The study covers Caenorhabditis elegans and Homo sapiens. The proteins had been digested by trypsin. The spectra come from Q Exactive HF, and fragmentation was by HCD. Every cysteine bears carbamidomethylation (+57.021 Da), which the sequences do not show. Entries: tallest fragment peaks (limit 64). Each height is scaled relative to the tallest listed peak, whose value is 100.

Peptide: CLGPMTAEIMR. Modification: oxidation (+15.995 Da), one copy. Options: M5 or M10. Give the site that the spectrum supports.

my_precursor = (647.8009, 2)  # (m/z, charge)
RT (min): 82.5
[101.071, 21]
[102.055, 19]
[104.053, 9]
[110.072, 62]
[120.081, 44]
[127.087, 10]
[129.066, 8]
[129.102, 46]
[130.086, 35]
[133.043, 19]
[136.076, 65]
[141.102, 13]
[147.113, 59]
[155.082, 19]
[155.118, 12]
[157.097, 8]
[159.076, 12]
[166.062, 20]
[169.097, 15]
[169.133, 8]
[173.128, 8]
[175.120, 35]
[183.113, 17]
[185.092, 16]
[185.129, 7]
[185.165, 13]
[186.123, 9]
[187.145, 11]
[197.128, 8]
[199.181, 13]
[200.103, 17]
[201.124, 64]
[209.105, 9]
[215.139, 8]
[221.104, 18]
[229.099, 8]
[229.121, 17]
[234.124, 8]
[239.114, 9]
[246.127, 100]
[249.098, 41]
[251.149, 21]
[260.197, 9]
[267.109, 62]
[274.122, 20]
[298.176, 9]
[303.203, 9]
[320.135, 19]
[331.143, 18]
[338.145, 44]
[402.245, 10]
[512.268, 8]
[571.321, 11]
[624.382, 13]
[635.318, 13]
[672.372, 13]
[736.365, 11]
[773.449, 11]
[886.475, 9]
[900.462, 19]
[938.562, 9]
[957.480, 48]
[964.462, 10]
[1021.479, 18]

The location is M10: CLGPMTAEIM[Oxidation]R. Supporting ion data: y5+ at 635.318 and y6+ at 736.365. Fit: M10, not M5.

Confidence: very high
Ion assignments: y1+ at 175.120, y5+ at 635.318, y6+ at 736.365, y8+ at 964.462, y9+ at 1021.479, b2+ at 274.122, b3+ at 331.143, y5-CH4SO+ at 571.321, y6-CH4SO+ at 672.372, y8-CH4SO+ at 900.462, y9-CH4SO+ at 957.480, a1+ at 133.043, a2+ at 246.127, immonium E at 102.055, immonium M at 104.053